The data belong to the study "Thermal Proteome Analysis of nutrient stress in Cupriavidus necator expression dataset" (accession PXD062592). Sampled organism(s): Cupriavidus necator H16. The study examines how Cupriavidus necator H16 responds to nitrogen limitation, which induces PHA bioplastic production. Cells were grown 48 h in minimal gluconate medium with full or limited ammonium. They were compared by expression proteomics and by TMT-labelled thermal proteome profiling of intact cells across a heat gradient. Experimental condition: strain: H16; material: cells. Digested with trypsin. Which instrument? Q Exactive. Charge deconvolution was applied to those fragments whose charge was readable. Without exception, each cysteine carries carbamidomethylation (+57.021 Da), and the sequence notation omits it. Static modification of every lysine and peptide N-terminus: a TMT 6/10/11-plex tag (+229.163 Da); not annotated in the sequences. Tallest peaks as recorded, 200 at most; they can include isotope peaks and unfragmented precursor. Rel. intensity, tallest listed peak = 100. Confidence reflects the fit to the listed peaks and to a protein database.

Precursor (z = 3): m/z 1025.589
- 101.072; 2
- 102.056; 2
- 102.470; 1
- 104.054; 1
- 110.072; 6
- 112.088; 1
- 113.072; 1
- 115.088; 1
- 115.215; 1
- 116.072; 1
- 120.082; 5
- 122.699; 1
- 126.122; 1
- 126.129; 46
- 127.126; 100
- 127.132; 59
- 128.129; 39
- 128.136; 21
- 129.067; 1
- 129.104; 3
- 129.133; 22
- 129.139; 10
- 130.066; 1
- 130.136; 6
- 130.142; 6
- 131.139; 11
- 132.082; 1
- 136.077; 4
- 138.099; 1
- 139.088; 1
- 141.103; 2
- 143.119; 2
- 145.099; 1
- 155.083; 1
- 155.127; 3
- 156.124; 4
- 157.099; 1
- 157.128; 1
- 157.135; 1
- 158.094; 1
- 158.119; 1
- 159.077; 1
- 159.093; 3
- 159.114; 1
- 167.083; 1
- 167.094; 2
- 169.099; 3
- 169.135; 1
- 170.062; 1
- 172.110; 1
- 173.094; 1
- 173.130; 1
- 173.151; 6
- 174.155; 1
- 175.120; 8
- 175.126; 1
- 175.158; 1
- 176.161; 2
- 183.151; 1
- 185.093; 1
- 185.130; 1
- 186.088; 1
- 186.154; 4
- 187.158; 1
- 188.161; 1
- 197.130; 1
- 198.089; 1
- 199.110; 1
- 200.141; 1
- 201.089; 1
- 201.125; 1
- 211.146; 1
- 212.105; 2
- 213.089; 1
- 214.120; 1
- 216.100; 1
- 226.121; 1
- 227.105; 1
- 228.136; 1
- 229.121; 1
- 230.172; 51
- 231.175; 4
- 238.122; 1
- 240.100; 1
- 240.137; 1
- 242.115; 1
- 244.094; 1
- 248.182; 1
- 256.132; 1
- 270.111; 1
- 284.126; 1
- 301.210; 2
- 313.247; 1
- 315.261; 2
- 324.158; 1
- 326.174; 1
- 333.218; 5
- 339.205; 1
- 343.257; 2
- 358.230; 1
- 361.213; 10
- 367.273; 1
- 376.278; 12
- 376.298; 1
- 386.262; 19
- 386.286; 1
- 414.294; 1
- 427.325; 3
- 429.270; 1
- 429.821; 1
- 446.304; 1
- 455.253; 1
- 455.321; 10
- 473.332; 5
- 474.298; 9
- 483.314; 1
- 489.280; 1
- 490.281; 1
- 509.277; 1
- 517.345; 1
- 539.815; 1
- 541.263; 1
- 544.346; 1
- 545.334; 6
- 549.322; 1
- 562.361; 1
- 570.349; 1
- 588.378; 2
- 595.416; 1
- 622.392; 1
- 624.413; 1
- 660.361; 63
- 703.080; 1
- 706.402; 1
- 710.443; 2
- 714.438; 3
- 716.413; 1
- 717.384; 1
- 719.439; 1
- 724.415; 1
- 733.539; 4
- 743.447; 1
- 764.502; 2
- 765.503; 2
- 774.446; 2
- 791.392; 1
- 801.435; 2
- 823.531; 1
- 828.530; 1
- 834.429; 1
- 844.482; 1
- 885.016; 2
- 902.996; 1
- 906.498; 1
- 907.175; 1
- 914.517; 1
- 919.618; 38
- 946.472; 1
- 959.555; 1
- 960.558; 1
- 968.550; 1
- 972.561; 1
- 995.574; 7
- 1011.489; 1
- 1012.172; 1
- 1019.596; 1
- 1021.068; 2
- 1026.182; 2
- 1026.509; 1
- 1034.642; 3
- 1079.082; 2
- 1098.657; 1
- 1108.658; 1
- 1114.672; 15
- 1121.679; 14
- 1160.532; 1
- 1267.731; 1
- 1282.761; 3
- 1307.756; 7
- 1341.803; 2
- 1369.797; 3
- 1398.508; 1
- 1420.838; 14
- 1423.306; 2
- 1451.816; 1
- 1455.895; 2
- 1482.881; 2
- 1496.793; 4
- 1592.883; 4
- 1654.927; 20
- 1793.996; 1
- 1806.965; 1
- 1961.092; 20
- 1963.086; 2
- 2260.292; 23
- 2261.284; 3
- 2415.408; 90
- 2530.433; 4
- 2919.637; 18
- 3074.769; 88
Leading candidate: MLADPKPASLGDIWSDWKK
Posterior probability: 0.99
PTMs: only the fixed ones | Chemical formula: C131[13C]16H232N28[15N]4O36S | Monoisotopic mass: 3073.7446 Da | Cleavages seen: 15 of 18 | From protein: Hypothetical lipoprotein (H16_B2304, Q0JYT8) | Organism: Cupriavidus necator
Peak identities:
mz,ion
104.054,immonium M
126.122,reporter ion
126.129,reporter ion
127.126,reporter ion
127.132,reporter ion
128.129,reporter ion
128.136,reporter ion
129.133,reporter ion
129.139,reporter ion
130.136,reporter ion
130.142,reporter ion
131.139,reporter ion
141.103,int(PA-CO)
157.135,int(LA-CO)
159.077,int(AS)
159.093,immonium W
169.099,int(PA)
173.130,int(SL-CO)
185.093,int(DP-CO)
185.130,int(LA)
201.125,int(SL)
213.089,int(DP)
229.121,int(DI)
230.172,intact tag
231.175,intact tag isotope
256.132,int(PAS)
284.126,int(ADP)
333.218,a_1+
361.213,b_1+
367.273,y_2++
376.278,y_1+
427.325,int(PK-CO)
446.304,a_2+
455.321,int(PK)
474.298,b_2+
517.345,a_3+
541.263,int(PASLGD)
544.346,int(WK)
545.334,b_3+
549.322,b_6-NH3++
570.349,int(DPK)
660.361,b_4+
710.443,int(PKPAS)
733.539,y_2+
823.531,int(PKPASL)
844.482,y_10-H2O++
919.618,y_3+
968.550,b_14-H2O++
1019.596,p-H2O+++
1021.068,b_15++
1034.642,y_4+
1114.672,b_6+
1121.679,y_5+
1282.761,b_8+
1307.756,y_6+
1341.803,a_9+
1369.797,b_9+
1420.838,y_7+
1482.881,b_10+
1592.883,y_9+
1654.927,b_12+
1961.092,y_13+
2415.408,y_15+
2530.433,y_16+
3074.769,p+